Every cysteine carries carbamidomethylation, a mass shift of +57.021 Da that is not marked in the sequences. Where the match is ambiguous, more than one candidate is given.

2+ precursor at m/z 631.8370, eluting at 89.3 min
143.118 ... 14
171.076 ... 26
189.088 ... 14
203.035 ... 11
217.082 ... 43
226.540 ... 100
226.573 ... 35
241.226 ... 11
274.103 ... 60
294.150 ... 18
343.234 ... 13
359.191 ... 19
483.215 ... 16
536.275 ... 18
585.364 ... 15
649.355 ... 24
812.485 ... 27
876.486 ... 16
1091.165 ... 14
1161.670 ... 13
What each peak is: 294.150 y2 +M(+15.99)K, 536.275 y4 +EL, 649.355 y5 +I, 876.486 y7 +NL, 217.082 b2 +TD, 274.103 b3 +G, 343.234 y3-CH4SO, 585.364 y5-CH4SO, 812.485 y7-CH4SO, 483.215 b5-H2O, 189.088 a2
Leading candidate: TDGLNLIELM(+15.99)K
How sure: firm
Modifications: oxidation on M10
Formula: C54H95N13O19S
Monoisotopic mass: 1261.6588 Da
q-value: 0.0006
Order not fixed by the main ion series: T1-D2, N5-L6, E8-L9, M10-K11

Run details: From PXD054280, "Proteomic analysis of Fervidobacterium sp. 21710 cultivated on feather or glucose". Sample details: organism: Fervidobacterium sp; strain: DSM 21710; genome: CP126500. Enzyme: trypsin. The instrument used was Orbitrap Exploris 480.